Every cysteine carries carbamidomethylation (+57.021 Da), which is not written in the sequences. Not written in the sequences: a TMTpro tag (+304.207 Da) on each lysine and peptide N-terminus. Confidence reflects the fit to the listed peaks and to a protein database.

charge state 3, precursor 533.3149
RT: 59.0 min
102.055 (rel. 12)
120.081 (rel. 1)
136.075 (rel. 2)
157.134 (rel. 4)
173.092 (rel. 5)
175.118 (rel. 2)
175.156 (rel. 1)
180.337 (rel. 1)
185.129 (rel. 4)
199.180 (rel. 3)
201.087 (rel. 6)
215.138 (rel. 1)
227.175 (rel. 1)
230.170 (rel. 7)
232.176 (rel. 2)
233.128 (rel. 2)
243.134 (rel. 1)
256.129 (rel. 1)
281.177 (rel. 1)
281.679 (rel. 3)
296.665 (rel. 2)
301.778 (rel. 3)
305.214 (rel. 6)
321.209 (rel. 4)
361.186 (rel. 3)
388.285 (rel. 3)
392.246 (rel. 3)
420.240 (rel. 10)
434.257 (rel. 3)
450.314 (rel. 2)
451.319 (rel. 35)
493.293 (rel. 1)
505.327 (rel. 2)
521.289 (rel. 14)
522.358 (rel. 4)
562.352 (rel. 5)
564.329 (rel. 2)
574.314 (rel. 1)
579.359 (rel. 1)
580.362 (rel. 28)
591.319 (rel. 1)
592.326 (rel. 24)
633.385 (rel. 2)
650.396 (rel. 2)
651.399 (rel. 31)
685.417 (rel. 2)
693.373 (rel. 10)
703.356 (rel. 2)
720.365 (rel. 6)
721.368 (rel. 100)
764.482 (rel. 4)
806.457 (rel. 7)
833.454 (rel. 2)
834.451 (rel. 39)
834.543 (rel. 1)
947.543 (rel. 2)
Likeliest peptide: SEAELLAEK (0.99)
Mods: only the fixed ones
Theoretical neutral mass: 1596.9220 Da
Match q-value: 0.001
Neutral mass: 1596.923 Da
Residues whose order the peaks leave open: none
Labelled peaks:
  102.06 immonium E
  157.13 LA-CO internal
  173.09 EA-CO internal
  185.13 LA internal
  199.18 LL-CO internal
  201.09 EA internal
  215.14 EL-CO internal
  227.18 LL internal
  243.13 EL internal
  281.68 y2-H2O++
  305.21 tag ion
  392.25 b1
  451.32 y1
  493.29 a2
  521.29 b2
  562.35 y2-H2O
  564.33 a3
  574.31 b3-H2O
  580.36 y2
  592.33 b3
  633.39 y3-H2O
  651.40 y3
  693.37 a4
  703.36 b4-H2O
  721.37 b4
  764.48 y4
  806.46 a5
  834.45 b5
  947.54 b6

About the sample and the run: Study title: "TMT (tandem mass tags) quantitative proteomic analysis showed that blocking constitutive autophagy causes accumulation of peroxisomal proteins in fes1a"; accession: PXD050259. Biological source: Arabidopsis thaliana. Recorded for this sample: material: seedlings; medium: MS solid medium. Enzymatic digestion was performed using trypsin. Instrument used: Q Exactive HF. Fragmentation used: HCD.